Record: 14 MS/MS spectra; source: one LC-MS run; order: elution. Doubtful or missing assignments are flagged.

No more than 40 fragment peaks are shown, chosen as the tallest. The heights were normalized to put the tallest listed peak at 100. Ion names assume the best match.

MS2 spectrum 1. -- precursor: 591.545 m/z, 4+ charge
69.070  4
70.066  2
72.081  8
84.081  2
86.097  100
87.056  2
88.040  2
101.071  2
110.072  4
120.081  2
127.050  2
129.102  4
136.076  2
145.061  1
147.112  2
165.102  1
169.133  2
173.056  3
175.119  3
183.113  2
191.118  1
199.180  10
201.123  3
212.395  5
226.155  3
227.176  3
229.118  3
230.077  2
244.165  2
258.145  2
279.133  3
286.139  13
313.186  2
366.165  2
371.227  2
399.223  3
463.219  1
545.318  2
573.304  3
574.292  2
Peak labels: 86.097 [immonium L/I], 286.139 [b3+], 199.180 [int. II-CO], 399.223 [b4+], 175.119 [y1+], 201.123 [int. DI-CO], 229.118 [int. DI], 173.056 [b2+], 227.176 [int. II], 136.076 [immonium Y], 87.056 [immonium N], 84.081 [immonium K-NH3], 258.145 [a3+], 371.227 [a4+], 88.040 [immonium D], 101.071 [immonium Q], 230.077 [int. DN], 545.318 [y4+], 145.061 [a2+]
Sequence: GDIIIDGGNSNYKDNLEQNKR [probable, 90%]
Explained intensity: 74%; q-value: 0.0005

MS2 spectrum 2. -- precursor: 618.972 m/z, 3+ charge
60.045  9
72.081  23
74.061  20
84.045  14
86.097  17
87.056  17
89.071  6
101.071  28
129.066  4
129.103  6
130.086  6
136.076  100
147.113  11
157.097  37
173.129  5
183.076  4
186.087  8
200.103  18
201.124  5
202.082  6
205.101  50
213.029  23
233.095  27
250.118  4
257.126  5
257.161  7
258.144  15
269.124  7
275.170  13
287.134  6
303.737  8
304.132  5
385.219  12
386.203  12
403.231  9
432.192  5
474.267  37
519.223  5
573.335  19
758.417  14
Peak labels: 136.076 [immonium Y], 205.101 [a2+], 474.267 [y4+], 101.071 [immonium Q], 233.095 [b2+], 72.081 [immonium V], 74.061 [y1++], 573.335 [y5+], 200.103 [int. AQ], 86.097 [immonium L/I], 87.056 [immonium N], 258.144 [y2-NH3+], 84.045 [immonium Q-NH3], 758.417 [y7+], 275.170 [y2+], 385.219 [y3-H2O+], 386.203 [y3-NH3+], 147.113 [y1+], 60.045 [immonium S], 403.231 [y3+], 186.087 [int. GQ], 257.161 [y2-H2O+], 269.124 [int. AQS-H2O], 202.082 [int. SN], 129.103 [y1-H2O+], 130.086 [y1-NH3+], 287.134 [int. AQS], 173.129 [int. SL-CO], 432.192 [b4+], 257.126 [int. QQ], 519.223 [b5+], 304.132 [b3+], 201.124 [int. SL]
Sequence: TMAQSLTSNYGQVAQQK [secure, 99%]
Explained intensity: 86%; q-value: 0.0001

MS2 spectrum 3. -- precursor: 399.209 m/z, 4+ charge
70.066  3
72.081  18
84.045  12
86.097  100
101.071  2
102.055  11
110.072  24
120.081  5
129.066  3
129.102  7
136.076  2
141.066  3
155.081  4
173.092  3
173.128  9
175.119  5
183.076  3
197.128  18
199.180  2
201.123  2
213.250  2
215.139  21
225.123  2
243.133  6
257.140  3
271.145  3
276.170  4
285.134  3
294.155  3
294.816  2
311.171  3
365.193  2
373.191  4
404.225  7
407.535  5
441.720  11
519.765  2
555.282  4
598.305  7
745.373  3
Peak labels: 86.097 [immonium L/I], 110.072 [immonium H], 215.139 [a2+], 72.081 [immonium V], 84.045 [immonium E-H2O], 441.720 [y7++], 102.055 [a1+], 404.225 [y3+], 598.305 [y5+], 243.133 [b2+], 175.119 [y1+], 120.081 [immonium F], 555.282 [y10++], 276.170 [y2+], 373.191 [y6++], 285.134 [int. HF], 745.373 [y6+], 129.066 [int. AG], 257.140 [int. HF-CO], 271.145 [y4++], 294.155 [int. GVH], 519.765 [y9++], 225.123 [b2-H2O+], 101.071 [immonium Q], 294.816 [y7+++], 365.193 [int. AGVH]
Sequence: ELLEAGVHFGHQTR [secure, 99%]
Explained intensity: 80%; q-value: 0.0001

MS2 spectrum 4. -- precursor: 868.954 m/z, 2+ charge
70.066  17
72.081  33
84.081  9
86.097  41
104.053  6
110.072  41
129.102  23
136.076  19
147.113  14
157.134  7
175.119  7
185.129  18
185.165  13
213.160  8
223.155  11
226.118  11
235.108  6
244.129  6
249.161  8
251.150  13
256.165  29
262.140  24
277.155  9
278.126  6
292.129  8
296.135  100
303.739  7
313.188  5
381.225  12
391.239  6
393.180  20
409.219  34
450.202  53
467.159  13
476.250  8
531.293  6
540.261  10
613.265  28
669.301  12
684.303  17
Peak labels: 296.135 [b3+], 86.097 [immonium L/I], 110.072 [immonium H], 409.219 [b4+], 72.081 [immonium V], 70.066 [immonium P], 251.150 [int. HI], 669.301 [b6+], 381.225 [a4+], 223.155 [int. HI-CO], 540.261 [b5+], 175.119 [y1+], 278.126 [b3-H2O+], 104.053 [immonium M]
Sequence: TGHIMEVPVGEELIGR [probable, 90%]
Explained intensity: 48%; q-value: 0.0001

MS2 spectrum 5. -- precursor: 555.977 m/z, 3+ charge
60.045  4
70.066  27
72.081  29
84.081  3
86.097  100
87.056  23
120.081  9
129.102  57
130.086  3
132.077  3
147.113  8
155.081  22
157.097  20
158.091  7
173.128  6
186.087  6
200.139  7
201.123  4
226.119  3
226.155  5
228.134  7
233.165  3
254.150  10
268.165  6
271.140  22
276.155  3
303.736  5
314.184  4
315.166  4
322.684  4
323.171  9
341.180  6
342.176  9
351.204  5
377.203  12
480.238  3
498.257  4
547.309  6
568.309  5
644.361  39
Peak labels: 86.097 [immonium L/I], 129.102 [a2+], 644.361 [y6+], 72.081 [immonium V], 70.066 [immonium P], 87.056 [immonium N], 155.081 [int. PG], 271.140 [b3+], 157.097 [b2+], 377.203 [y3+], 254.150 [int. PGV], 342.176 [b4+], 147.113 [y1+], 228.134 [int. IN], 158.091 [int. NA-CO], 200.139 [int. IN-CO], 268.165 [int. LPG], 186.087 [int. NA], 341.180 [int. PGVS], 173.128 [int. SI-CO], 547.309 [y5+], 568.309 [int. PGVSIN], 314.184 [a4+], 322.684 [y6++], 60.045 [immonium S], 315.166 [int. SIN], 498.257 [int. PGITE], 201.123 [int. SI], 276.155 [y2+], 84.081 [immonium K-NH3], 130.086 [y1-NH3+], 226.119 [int. APG]
Sequence: GVNAPGVSINLPGITEK [secure, 99%]
Explained intensity: 92%; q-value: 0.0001

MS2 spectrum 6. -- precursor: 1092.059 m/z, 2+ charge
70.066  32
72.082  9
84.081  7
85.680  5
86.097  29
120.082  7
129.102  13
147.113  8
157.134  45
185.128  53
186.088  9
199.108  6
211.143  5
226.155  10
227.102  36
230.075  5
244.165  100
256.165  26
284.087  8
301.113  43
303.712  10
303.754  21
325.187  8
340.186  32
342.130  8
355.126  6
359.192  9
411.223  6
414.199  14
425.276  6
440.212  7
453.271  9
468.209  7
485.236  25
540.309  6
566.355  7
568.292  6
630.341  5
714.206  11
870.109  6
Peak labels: 244.165 [y2+], 185.128 [b2+], 157.134 [a2+], 301.113 [int. AND], 227.102 [int. PE], 340.186 [int. PEI], 70.066 [immonium P], 86.097 [immonium L/I], 256.165 [b3+], 485.236 [b5+], 414.199 [int. LAND], 129.102 [y1-H2O+], 226.155 [y2-H2O+], 359.192 [y3+], 453.271 [int. PEIL], 186.088 [int. AN], 342.130 [int. DPE], 147.113 [y1+], 84.081 [immonium K-NH3], 468.209 [b5-NH3+], 566.355 [int. PEILI], 199.108 [int. PE-CO], 630.341 [y6+], 230.075 [int. ND]
Sequence: ALANDPEILISDEATSALDPK [probable, 90%]
Explained intensity: 81%; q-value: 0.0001

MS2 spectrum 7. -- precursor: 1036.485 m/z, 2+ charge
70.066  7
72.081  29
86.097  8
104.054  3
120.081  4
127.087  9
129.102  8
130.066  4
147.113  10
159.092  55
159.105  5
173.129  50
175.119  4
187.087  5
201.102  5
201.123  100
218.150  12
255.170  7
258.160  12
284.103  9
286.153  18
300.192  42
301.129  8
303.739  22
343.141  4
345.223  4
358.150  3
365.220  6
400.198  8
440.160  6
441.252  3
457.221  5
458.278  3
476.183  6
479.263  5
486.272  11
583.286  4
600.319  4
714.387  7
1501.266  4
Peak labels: 201.123 [b2+], 159.092 [immonium W], 173.129 [a2+], 300.192 [b3+], 72.081 [immonium V], 286.153 [int. VW], 258.160 [int. VW-CO], 218.150 [y2+], 486.272 [b4+], 147.113 [y1+], 129.102 [y1-H2O+], 400.198 [int. VWN], 301.129 [int. WN], 70.066 [immonium P], 365.220 [y3+], 457.221 [int. VWNG], 479.263 [y4+], 600.319 [b5+], 583.286 [b5-NH3+], 120.081 [immonium F], 458.278 [a4+], 358.150 [int. WNG], 104.054 [immonium M]
Sequence: TVVWNGPM[Oxidation]GVFEMENFAK [favoured, 65%]; or TVVWNGPMGVFEM[Oxidation]ENFAK [outside chance, 25%]
Too few site-determining ions to place the modification firmly.

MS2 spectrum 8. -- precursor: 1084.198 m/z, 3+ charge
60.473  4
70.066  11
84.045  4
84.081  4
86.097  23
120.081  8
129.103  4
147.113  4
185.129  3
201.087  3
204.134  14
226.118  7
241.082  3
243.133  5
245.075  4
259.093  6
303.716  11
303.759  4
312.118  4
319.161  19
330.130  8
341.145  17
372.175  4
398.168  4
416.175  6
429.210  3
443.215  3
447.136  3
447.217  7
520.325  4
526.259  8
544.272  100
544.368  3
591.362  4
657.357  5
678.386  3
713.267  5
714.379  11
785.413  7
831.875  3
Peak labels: 544.272 [y5+], 86.097 [immonium L/I], 319.161 [y3+], 341.145 [int. PQD], 204.134 [y2+], 714.379 [y7+], 70.066 [immonium P], 120.081 [immonium F], 330.130 [int. EEA], 526.259 [y5-H2O+], 226.118 [int. PQ], 785.413 [y8+], 447.217 [y4+], 259.093 [int. EE], 243.133 [int. EI], 657.357 [y6+], 129.103 [y1-H2O+], 398.168 [int. PQDG], 372.175 [int. EIE], 591.362 [b6+], 520.325 [b5+], 84.081 [immonium K-NH3], 147.113 [y1+], 245.075 [int. DE], 84.045 [immonium E-H2O], 312.118 [int. EEA-H2O], 447.136 [int. SDDE], 185.129 [int. AL], 429.210 [y4-H2O+], 241.082 [int. EE-H2O], 201.087 [int. EA], 678.386 [b7+], 443.215 [int. IEEA]
Sequence: LGIHVASPVFDGASDDEIEEALAEAGLPQDGK [probable, 90%]
Explained intensity: 90%; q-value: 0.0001

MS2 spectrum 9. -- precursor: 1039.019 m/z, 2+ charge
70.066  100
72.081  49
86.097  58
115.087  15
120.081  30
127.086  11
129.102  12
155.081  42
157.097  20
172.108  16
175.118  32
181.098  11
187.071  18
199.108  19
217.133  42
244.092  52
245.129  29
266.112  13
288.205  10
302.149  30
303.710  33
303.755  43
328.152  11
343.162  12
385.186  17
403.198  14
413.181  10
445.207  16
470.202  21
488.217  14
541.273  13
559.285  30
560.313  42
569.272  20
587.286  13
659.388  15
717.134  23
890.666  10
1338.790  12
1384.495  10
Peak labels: 70.066 [immonium P], 86.097 [immonium L/I], 244.092 [int. GEG], 72.081 [immonium V], 217.133 [int. PF-CO], 155.081 [int. GP], 560.313 [y5+], 175.118 [y1+], 302.149 [int. GPF], 559.285 [a6+], 120.081 [immonium F], 245.129 [int. PF], 157.097 [b2+], 569.272 [b6-H2O+], 199.108 [int. PT], 187.071 [int. GE], 659.388 [y6+], 587.286 [b6+], 343.162 [b4+], 129.102 [a2+], 328.152 [int. PTE], 127.086 [int. GP-CO], 181.098 [int. PT-H2O], 288.205 [y2+]
Sequence: VGEGPFPTELFDEVGNTIR [probable, 90%]
Explained intensity: 72%; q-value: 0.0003

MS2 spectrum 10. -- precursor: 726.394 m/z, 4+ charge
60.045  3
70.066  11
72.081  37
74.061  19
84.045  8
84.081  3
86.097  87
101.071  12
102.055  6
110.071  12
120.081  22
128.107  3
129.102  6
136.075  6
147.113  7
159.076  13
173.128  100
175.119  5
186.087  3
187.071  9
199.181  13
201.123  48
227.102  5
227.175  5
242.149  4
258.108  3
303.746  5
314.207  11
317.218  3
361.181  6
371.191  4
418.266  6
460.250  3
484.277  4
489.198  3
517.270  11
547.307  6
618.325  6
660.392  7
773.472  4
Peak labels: 173.128 [a2+], 86.097 [immonium L/I], 201.123 [b2+], 72.081 [immonium V], 120.081 [immonium F], 74.061 [a1+], 199.181 [int. LI-CO], 159.076 [int. TG], 101.071 [immonium Q], 110.071 [immonium H], 314.207 [b3+], 517.270 [y5+], 84.045 [immonium E-H2O], 618.325 [y6+], 361.181 [y3+], 102.055 [immonium E], 175.119 [y1+], 227.175 [int. LI], 484.277 [int. LIQE], 242.149 [int. IQ], 371.191 [int. IQE], 60.045 [immonium S], 460.250 [y4+], 186.087 [int. QG], 258.108 [int. QE]
Sequence: TVLIQELIHNIAQGHNGISVFTGVGER [probable, 90%]
Explained intensity: 84%; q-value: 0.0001
Probable co-eluting peptide: DAPEFDELATSTEILETGIK (3+, m/z 727.03): 147.113 [y1+], 187.071 [b2+], 317.218 [y3+], 418.266 [y4+], 547.307 [y5+], 660.392 [y6+], 773.472 [y7+]

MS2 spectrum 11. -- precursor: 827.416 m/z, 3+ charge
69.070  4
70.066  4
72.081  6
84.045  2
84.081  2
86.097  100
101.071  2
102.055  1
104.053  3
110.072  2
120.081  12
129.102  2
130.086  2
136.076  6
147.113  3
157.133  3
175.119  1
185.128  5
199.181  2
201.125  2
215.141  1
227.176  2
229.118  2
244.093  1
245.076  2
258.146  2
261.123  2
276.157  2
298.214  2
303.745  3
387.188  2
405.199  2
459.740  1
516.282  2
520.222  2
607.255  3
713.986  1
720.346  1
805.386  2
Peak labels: 86.097 [immonium L/I], 136.076 [immonium Y], 185.128 [int. IA], 607.255 [y5+], 157.133 [int. IA-CO], 147.113 [y1+], 104.053 [immonium M], 199.181 [int. II-CO], 129.102 [y1-H2O+], 245.076 [int. DE], 520.222 [y4+], 229.118 [int. DI], 101.071 [immonium Q], 201.125 [int. LS], 276.157 [y2+], 405.199 [y3+], 84.081 [immonium K-NH3], 258.146 [y2-H2O+], 84.045 [immonium E-H2O], 227.176 [int. II], 387.188 [y3-H2O+], 805.386 [b6+], 130.086 [y1-NH3+], 298.214 [int. IIA], 516.282 [b8++], 459.740 [b7++], 720.346 [y6+], 102.055 [immonium E], 244.093 [int. QD]
Sequence: YRELQDIIAILGMDELSDEEK [probable, 90%]
Explained intensity: 82%; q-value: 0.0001

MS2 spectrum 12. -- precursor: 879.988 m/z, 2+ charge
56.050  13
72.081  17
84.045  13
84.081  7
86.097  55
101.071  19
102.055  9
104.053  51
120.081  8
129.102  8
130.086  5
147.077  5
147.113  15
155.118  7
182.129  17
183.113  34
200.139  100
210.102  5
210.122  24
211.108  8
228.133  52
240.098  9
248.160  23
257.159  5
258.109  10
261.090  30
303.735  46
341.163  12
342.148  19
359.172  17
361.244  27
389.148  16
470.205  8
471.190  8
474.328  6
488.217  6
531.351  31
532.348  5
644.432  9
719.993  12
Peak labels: 200.139 [a2+], 86.097 [immonium L/I], 228.133 [b2+], 104.053 [immonium M], 531.351 [y5+], 261.090 [int. ME], 361.244 [y3+], 210.122 [b2-H2O+], 248.160 [y2+], 342.148 [b3-NH3+], 101.071 [a1+], 359.172 [b3+], 72.081 [immonium V], 389.148 [int. MEQ], 147.113 [y1+], 84.045 [immonium E-H2O], 341.163 [b3-H2O+], 258.109 [int. EQ], 644.432 [y6+], 102.055 [immonium E], 240.098 [int. EQ-H2O], 129.102 [y1-H2O+], 211.108 [b2-NH3+], 470.205 [b4-H2O+], 471.190 [b4-NH3+], 84.081 [immonium K-NH3], 474.328 [y4+], 488.217 [b4+], 130.086 [y1-NH3+]
Sequence: QVMEQATDVLLGILTK [secure, 99%]
Explained intensity: 80%; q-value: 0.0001

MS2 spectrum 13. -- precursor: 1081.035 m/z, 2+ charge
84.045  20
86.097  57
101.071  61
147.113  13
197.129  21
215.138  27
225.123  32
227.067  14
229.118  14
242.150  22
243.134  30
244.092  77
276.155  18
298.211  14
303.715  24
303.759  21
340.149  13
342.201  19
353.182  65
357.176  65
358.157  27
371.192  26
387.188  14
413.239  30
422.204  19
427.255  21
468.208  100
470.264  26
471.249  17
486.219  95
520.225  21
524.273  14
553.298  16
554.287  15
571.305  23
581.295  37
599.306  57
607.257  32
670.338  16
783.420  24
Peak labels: 468.208 [b4-H2O+], 486.219 [b4+], 244.092 [int. QD], 353.182 [b3-H2O+], 357.176 [int. LQD], 101.071 [immonium Q], 599.306 [b5+], 86.097 [immonium L/I], 581.295 [b5-H2O+], 225.123 [b2-H2O+], 607.257 [y5+], 243.134 [b2+], 413.239 [int. DIIA], 215.138 [a2+], 470.264 [int. LQDI], 371.192 [b3+], 783.420 [b7+], 571.305 [a5+], 242.150 [int. LQ], 520.225 [y4+], 84.045 [immonium E-H2O], 342.201 [int. DII], 276.155 [y2+], 229.118 [int. DI], 387.188 [y3-H2O+], 298.211 [int. IIA], 147.113 [y1+]
Sequence: ELQDIIAILGMDELSDEEK [secure, 99%]
Explained intensity: 81%; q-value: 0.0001

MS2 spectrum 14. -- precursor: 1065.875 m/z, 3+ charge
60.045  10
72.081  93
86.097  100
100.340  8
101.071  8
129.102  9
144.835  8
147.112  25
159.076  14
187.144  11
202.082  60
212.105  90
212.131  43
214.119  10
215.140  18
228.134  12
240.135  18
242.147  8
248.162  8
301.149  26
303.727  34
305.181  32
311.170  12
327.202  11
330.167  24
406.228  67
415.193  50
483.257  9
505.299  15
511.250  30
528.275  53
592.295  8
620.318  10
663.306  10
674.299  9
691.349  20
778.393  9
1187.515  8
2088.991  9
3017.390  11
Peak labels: 86.097 [immonium L/I], 72.081 [immonium V], 406.228 [y4+], 202.082 [b2+], 528.275 [b5+], 415.193 [b4+], 305.181 [y3+], 511.250 [b5-NH3+], 301.149 [b3+], 147.112 [y1+], 691.349 [b6+], 215.140 [int. TL], 505.299 [y5+], 159.076 [int. AS], 228.134 [int. NI], 187.144 [int. TL-CO], 327.202 [int. VNI], 620.318 [y6+], 60.045 [a1+], 214.119 [int. NV], 778.393 [y8+], 129.102 [y1-H2O+], 101.071 [immonium Q], 248.162 [y2+]
Sequence: SNVNIYAQLIDDVAGVTLASASSQSADVTGTK [probable, 90%]
Explained intensity: 69%; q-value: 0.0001

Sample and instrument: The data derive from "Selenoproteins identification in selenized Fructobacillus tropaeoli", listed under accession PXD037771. The sample derives from Fructobacillus tropaeoli. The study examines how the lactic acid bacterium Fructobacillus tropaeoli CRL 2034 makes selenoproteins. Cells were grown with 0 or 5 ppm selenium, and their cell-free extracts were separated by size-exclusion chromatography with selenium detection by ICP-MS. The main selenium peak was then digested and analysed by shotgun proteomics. Conditions of this sample: strain: CRL 2034; material: cell-free extract; medium: MRSf; time: 24 h growth; extract: size-exclusion chromatography selenium peak fraction, trypsin digest. Digestion of the proteins employed trypsin. Spectra were acquired by HCD fragmentation; the instrument was Q Exactive HF.